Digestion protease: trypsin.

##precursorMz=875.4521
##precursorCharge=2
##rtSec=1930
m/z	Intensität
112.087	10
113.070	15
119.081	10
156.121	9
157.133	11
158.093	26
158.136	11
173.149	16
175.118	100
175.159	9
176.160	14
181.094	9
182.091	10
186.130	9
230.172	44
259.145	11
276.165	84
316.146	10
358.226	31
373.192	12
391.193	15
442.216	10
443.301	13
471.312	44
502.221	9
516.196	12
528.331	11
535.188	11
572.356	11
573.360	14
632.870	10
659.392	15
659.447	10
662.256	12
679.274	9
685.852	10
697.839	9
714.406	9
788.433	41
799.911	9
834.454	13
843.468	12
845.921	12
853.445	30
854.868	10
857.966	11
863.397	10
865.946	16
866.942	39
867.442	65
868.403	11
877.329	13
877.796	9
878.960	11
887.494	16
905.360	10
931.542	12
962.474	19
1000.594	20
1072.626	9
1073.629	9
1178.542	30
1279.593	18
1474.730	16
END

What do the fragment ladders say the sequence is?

The neutral mass calculated from the precursor m/z 875.4521 and charge 2+ is 1748.890 Da.

y ladder from the C-terminus, baseline water + proton = 19.018:
y1 175.118: +156.100 = R
y2 276.165: +101.047 = T
y3 391.193: +115.028 = D
y5 679.274: +288.081 = a gap, perhaps C(+57.02) + Q
y7 863.397: +184.123 = a gap, perhaps A + L/I
y8 962.474: +99.077 = V
y10 1178.542: +216.068 = a gap, perhaps D + T, or E + S
y11 1279.593: +101.051 = T
From the last y ion to the whole peptide (MH+): 470.30 = a gap, perhaps L/I + Q, after taking off the terminal +229.16

b ladder as read from the N-terminus, with a proton (1.007) as the base:
b1 358.226: +357.219 = Q with the terminal +229.16
b2 471.312: +113.086 = L/I
b3 572.356: +101.044 = T
b4 659.392: +87.036 = S
b5 788.433: +129.041 = E
b6 887.494: +99.061 = V
b7 1000.594: +113.100 = L/I
b? 1474.730: +474.136 = an unread stretch
Subtracting water and the last b ion from MH+: 257.16 = a gap, perhaps R + T

Between the cleavages of b 1000.594 and y 679.274, by the precursor mass: 71.04 = A

These singly charged ions give only part of the sequence: [TMT6plex]-QLTSEVLA<288.081>DTR. I and L are not distinguished.

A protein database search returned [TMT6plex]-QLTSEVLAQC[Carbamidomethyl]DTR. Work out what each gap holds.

The gap of 288.081 is QC[Carbamidomethyl], calculated 288.089.
Whole peptide: calculated 1748.893 Da, measured 1748.890.

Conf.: very high
Fragment ions: 112.087 imm R-NH3 | 158.093 y1-NH3 | 175.118 y1 | 259.145 y2-NH3 | 276.165 y2 | 358.226 b1 | 391.193 y3 | 471.312 b2 | 572.356 b3 | 659.392 b4 | 662.256 y5-NH3 | 679.274 y5 | 788.433 b5 | 863.397 y7 | 866.942 p-NH3^2+ | 867.442 p-NH3^2+ isotope | 887.494 b6 | 962.474 y8 | 1000.594 b7 | 1178.542 y10 | 1279.593 y11 | 1474.730 b11